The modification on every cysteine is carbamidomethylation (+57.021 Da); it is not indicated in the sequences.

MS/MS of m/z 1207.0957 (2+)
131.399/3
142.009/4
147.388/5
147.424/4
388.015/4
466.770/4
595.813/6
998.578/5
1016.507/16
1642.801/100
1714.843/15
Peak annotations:
| m/z | ion |
|---|---|
| 1016.507 | y10 |
| 1642.801 | y16 |
ID: DSLAELAAPATELDSANSSPGLQR
Certainty: 60%
Competing matches: none in contention
Precursor neutral mass: 2412.177 Da

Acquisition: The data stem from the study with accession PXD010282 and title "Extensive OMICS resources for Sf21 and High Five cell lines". Species in the dataset: Spodoptera frugiperda and Trichoplusia ni. Experimental condition: strain: High Five; material: cells; extract: tryptic peptides, high pH reversed-phase prefractionated; method: MaxQuant Andromeda peak list, HCD FTMS. Enzymatic digestion was performed using trypsin. The software merged each recognised isotope cluster into one peak at charge 1.